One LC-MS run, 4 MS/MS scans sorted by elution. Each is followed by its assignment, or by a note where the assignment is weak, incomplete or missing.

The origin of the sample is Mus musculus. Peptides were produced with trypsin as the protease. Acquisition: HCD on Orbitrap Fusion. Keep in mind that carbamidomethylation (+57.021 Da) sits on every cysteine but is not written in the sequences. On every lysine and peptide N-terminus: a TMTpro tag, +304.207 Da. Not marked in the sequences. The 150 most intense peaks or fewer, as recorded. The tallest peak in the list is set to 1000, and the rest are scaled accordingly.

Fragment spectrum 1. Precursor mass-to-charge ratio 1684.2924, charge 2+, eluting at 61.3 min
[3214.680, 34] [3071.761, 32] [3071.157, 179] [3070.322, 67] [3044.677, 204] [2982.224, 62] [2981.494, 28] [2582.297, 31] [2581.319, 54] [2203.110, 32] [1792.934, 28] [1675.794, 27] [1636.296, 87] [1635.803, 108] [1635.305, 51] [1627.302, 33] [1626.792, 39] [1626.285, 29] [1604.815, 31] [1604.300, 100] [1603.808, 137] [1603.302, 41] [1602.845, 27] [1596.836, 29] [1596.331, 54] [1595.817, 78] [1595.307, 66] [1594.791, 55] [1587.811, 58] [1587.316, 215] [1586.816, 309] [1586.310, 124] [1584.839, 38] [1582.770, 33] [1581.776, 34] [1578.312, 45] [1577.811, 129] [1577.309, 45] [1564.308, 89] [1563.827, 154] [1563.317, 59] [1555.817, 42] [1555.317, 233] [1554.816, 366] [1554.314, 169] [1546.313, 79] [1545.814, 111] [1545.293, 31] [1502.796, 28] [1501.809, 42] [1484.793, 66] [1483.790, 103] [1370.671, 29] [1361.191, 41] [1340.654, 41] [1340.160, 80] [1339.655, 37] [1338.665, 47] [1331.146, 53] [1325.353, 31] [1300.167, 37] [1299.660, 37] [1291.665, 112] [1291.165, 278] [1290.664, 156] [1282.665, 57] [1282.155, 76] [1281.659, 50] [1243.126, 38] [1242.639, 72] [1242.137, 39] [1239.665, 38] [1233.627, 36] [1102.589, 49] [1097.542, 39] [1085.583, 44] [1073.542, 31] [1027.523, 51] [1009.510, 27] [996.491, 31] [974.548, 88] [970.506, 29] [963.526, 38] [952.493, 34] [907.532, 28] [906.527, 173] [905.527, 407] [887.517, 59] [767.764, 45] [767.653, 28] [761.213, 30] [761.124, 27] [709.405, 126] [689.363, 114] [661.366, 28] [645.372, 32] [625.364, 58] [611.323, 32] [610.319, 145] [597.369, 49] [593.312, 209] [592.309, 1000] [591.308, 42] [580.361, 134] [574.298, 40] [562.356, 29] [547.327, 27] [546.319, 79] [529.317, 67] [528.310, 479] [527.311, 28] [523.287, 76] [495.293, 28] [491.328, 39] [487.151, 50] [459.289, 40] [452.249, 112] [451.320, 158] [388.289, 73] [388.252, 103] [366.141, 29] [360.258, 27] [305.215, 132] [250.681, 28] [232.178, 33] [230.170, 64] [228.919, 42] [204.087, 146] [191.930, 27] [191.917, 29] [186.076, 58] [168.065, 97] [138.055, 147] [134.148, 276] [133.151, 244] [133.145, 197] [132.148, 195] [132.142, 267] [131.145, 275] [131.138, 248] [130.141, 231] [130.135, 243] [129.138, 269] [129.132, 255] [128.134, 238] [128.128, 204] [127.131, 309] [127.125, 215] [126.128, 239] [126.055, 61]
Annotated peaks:
451.320: y1
580.361: y2
709.405: y3
905.527: y5
1581.776: y10
452.249: b1
523.287: b2
562.356: y2-H2O
887.517: y5-H2O
974.548: y6-H3PO4
1239.665: y8-H3PO4
1483.790: y10-H3PO4
1584.839: y11-H3PO4
1792.934: y13-H3PO4
1242.137: y21-H3PO4++
1290.664: y22-H3PO4++
1331.146: y22-NH3++
459.289: b2-CH4SO
592.309: b3-H3PO4
689.363: b4-H3PO4
970.506: b7-H3PO4
1027.523: b8-H3PO4
495.293: a2
1635.305: parent-H3PO4++
305.215: whole tag
126.128: reporter
127.125: reporter
127.131: reporter
128.128: reporter
128.134: reporter
129.132: reporter
129.138: reporter
130.135: reporter
130.141: reporter
131.138: reporter
131.145: reporter
132.142: reporter
132.148: reporter
133.145: reporter
133.151: reporter
134.148: reporter
593.312: b3-H3PO4 iso1
906.527: y5 iso1
907.532: y5 iso2
1242.639: y21-H3PO4++ iso1
1291.165: y22-H3PO4++ iso1
1291.665: y22-H3PO4++ iso2
1484.793: y10-H3PO4 iso1
1582.770: y10 iso1
1635.803: parent-H3PO4++ iso1
1636.296: parent-H3PO4++ iso2
Leading candidate: M[+15.9949]AS[+79.9663]PPPSGPPSAAHTPFHQS[+79.9663]PVEEK, probability 95%
Mods: oxidation on M1, phosphorylation on S3 and phosphorylation on S20 | Molecular formula: C130[13C]14H223N33[15N]4O49P2S

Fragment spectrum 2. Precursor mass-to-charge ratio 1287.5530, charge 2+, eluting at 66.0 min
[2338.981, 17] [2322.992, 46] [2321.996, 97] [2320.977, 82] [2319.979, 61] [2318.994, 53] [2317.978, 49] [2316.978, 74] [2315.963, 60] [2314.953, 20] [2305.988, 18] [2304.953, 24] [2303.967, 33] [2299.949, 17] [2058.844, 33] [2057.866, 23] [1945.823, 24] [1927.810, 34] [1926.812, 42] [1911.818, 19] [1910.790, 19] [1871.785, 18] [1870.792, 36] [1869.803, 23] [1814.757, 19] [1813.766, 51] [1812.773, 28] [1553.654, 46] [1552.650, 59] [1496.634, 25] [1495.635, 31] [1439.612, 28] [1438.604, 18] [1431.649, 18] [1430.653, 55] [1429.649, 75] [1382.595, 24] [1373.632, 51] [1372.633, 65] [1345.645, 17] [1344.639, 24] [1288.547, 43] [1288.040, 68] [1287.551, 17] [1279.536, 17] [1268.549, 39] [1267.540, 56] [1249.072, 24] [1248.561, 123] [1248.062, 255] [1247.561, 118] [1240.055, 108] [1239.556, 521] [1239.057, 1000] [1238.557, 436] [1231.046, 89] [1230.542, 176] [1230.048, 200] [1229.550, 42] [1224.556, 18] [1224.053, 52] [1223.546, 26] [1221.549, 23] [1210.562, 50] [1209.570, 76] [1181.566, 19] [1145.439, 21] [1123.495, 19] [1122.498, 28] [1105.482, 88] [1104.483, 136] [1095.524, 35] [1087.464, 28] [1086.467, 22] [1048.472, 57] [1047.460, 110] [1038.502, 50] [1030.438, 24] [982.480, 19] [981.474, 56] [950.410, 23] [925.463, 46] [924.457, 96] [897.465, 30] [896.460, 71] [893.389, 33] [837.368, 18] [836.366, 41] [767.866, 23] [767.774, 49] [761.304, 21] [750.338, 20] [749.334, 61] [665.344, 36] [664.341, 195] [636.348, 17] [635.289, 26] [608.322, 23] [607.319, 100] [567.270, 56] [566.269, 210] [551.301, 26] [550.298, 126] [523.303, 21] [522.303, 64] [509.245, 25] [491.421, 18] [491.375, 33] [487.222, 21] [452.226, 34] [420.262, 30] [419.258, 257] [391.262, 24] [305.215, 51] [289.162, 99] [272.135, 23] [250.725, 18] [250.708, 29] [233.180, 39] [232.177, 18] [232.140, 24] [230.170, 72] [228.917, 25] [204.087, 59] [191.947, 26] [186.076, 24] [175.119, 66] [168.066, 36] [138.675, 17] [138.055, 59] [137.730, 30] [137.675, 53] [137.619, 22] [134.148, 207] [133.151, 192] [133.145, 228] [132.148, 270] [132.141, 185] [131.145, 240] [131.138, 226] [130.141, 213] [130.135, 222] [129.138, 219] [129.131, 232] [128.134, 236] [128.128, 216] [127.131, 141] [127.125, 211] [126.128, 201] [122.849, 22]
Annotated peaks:
175.119: y1
232.140: y2
289.162: y3
452.226: y4
509.245: y5
566.269: y6
1145.439: y13
419.258: b1
550.298: b2
607.319: b3
664.341: b4
924.457: b6
981.474: b7
1038.502: b8
1095.524: b9
1209.570: b10
1372.633: b11
1429.649: b12
272.135: y3-NH3
635.289: y7-H3PO4
749.334: y9-H3PO4
836.366: y10-H3PO4
893.389: y11-H3PO4
950.410: y12-H3PO4
1047.460: y13-H3PO4
1104.483: y14-H3PO4
1267.540: y15-H3PO4
1438.604: y17-H3PO4
1495.635: y18-H3PO4
1552.650: y19-H3PO4
1812.773: y21-H3PO4
1869.803: y22-H3PO4
1926.812: y23-H3PO4
2057.866: y24-H3PO4
391.262: a1
522.303: a2
636.348: a4
896.460: a6
1181.566: a10
1344.639: a11
1238.557: parent-H3PO4++
1287.551: parent++
305.215: whole tag
126.128: reporter
127.125: reporter
127.131: reporter
128.128: reporter
128.134: reporter
129.131: reporter
129.138: reporter
130.135: reporter
130.141: reporter
131.138: reporter
131.145: reporter
132.141: reporter
132.148: reporter
133.145: reporter
133.151: reporter
134.148: reporter
420.262: b1 iso1
523.303: a2 iso1
551.301: b2 iso1
567.270: y6 iso1
608.322: b3 iso1
665.344: b4 iso1
750.338: y9-H3PO4 iso1
837.368: y10-H3PO4 iso1
897.465: a6 iso1
925.463: b6 iso1
982.480: b7 iso1
1048.472: y13-H3PO4 iso1
1105.482: y14-H3PO4 iso1
1210.562: b10 iso1
1239.057: parent-H3PO4++ iso1
1239.556: parent-H3PO4++ iso2
1240.055: parent-H3PO4++ iso3
1268.549: y15-H3PO4 iso1
1345.645: a11 iso1
1373.632: b11 iso1
1430.653: b12 iso1
1431.649: b12 iso2
1439.612: y17-H3PO4 iso1
1496.634: y18-H3PO4 iso1
1553.654: y19-H3PO4 iso1
1813.766: y21-H3PO4 iso1
1814.757: y21-H3PO4 iso2
1870.792: y22-H3PO4 iso1
1871.785: y22-H3PO4 iso2
1927.810: y23-H3PO4 iso1
Leading candidate: NMGGPYGGGNYGPGGSGGS[+79.9663]GGYGGR, probability 99%
Mods: phosphorylation on S19 | Molecular formula: C98[13C]7H154N31[15N]2O39PS

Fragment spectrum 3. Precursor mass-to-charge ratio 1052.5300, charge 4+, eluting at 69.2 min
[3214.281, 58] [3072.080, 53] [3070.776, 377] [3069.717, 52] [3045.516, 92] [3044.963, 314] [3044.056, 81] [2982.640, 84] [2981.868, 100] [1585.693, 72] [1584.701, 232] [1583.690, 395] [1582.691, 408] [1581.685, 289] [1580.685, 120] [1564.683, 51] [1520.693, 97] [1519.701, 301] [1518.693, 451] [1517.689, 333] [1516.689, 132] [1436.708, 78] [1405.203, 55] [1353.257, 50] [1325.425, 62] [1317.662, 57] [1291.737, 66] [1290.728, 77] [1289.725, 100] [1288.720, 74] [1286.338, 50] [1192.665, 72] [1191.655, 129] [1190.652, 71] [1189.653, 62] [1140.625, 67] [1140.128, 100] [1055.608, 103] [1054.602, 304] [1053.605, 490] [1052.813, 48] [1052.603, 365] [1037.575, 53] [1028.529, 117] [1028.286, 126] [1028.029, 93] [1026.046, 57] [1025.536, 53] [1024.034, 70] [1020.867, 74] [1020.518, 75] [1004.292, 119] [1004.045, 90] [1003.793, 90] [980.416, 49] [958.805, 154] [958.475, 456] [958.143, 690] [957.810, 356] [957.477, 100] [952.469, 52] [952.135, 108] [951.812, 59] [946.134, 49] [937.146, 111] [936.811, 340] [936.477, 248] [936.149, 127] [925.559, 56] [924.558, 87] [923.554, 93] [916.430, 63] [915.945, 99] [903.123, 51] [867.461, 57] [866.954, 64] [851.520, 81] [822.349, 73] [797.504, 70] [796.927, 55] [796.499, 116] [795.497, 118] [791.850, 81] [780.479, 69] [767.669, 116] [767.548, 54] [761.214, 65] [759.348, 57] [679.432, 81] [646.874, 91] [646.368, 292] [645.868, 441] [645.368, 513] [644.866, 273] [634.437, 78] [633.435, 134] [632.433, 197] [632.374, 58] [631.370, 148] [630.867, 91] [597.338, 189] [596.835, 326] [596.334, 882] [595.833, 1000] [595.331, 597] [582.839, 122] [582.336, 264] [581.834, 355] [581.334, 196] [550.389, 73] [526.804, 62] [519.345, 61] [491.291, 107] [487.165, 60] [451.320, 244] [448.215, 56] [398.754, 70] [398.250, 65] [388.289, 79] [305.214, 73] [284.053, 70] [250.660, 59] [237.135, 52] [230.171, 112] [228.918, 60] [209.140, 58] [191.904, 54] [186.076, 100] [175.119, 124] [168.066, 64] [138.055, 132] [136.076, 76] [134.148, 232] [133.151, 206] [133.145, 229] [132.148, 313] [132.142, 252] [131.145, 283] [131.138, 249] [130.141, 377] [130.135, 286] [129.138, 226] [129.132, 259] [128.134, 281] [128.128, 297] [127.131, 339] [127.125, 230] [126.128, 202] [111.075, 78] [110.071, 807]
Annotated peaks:
451.320: y1
550.389: y2
679.432: y3
780.479: y4
851.520: y5
1037.575: y7
1140.128: y16++
796.927: b10-H3PO4++
915.945: b12-H3PO4++
1028.029: parent-H3PO4++++
305.214: whole tag
126.128: reporter
127.125: reporter
127.131: reporter
128.128: reporter
128.134: reporter
129.132: reporter
129.138: reporter
130.135: reporter
130.141: reporter
131.138: reporter
131.145: reporter
132.142: reporter
132.148: reporter
133.145: reporter
133.151: reporter
134.148: reporter
1028.286: parent-H3PO4++++ iso1
1028.529: parent-H3PO4++++ iso2
1140.625: y16++ iso1
Leading candidate: KAEGAGT[+79.9663]EEEGT[+79.9663]PKESEPQAAADATEVK, probability 90%
Mods: phosphorylation on T7 and phosphorylation on T12 | Molecular formula: C148[13C]28H290N36[15N]8O68P2

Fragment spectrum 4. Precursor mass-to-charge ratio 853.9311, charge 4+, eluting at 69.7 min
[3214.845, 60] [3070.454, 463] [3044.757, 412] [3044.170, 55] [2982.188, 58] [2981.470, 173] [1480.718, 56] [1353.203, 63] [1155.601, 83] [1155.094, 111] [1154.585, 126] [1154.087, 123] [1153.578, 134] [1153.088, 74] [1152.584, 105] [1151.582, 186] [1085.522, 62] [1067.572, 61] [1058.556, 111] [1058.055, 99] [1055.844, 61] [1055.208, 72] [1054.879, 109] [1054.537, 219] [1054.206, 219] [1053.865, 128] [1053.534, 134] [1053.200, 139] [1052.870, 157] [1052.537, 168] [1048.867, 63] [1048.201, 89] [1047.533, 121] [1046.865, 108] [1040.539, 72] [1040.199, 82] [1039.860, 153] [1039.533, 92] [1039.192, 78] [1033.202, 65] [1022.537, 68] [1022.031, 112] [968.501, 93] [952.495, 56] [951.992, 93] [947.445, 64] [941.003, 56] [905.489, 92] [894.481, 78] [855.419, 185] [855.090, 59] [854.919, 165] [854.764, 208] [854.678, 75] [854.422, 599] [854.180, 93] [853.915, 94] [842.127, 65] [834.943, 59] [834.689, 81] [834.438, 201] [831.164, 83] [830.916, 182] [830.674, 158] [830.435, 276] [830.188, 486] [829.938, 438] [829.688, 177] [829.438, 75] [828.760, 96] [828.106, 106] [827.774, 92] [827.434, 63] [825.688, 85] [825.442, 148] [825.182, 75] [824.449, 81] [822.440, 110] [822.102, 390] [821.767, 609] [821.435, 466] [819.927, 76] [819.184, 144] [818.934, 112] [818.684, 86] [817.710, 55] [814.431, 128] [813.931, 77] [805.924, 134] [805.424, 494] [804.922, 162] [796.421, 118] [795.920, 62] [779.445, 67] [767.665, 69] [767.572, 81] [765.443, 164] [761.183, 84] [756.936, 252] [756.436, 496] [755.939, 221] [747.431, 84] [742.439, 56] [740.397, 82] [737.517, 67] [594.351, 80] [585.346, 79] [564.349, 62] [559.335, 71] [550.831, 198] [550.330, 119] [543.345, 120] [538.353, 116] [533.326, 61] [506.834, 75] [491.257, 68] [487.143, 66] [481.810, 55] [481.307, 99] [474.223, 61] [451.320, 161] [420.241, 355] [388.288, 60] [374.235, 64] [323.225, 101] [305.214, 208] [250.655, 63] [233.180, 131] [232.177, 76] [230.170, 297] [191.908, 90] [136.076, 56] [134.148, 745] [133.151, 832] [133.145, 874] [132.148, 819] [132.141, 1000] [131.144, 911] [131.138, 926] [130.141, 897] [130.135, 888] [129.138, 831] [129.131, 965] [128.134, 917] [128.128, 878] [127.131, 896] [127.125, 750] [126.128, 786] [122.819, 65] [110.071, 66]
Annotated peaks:
451.320: y1
538.353: y2
543.345: y4++
894.481: y10++
951.992: y11++
737.517: b1
585.346: b5-H3PO4++
829.438: parent-H3PO4++++
305.214: whole tag
126.128: reporter
127.125: reporter
127.131: reporter
128.128: reporter
128.134: reporter
129.131: reporter
129.138: reporter
130.135: reporter
130.141: reporter
131.138: reporter
131.144: reporter
132.141: reporter
132.148: reporter
133.145: reporter
133.151: reporter
134.148: reporter
829.688: parent-H3PO4++++ iso1
829.938: parent-H3PO4++++ iso2
830.188: parent-H3PO4++++ iso3
952.495: y11++ iso1
Leading candidate: KTS[+79.9663]FDENDSEELEDKDSK, probability 75%; alternatively KT[+79.9663]SFDENDSEELEDKDSK, probability 15%